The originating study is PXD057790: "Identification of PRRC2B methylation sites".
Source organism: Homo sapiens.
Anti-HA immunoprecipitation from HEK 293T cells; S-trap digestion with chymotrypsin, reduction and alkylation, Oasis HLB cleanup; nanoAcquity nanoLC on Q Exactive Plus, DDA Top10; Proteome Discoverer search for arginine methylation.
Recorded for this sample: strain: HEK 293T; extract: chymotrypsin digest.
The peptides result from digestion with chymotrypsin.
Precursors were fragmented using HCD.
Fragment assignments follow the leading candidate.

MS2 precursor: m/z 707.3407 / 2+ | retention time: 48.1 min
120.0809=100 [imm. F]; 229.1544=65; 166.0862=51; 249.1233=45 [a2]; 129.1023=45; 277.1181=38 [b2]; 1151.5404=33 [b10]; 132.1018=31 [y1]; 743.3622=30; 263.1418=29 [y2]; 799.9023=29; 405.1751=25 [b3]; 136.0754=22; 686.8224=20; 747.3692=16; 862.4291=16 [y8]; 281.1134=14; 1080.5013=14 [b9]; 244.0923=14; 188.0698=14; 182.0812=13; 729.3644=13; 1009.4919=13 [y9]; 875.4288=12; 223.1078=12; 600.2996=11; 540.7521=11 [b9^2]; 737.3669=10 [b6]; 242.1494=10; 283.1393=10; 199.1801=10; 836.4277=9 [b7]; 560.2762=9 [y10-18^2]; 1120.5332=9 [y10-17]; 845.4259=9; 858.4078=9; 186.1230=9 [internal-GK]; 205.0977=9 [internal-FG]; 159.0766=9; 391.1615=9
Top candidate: FEQFGKVEDAML
Confidence: almost certain
Could also be: none
Mods: none; Molecular formula: C64H96N14O20S; Monoisotopic mass: 1412.6646 Da; Precursor mass error: +1.6 ppm; Explained intensity: 48%; Cleavages seen: 8 of 11; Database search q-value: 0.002; Taxon: Homo sapiens; Residues whose order the peaks leave open: F1-E2, G5-K6, E8-D9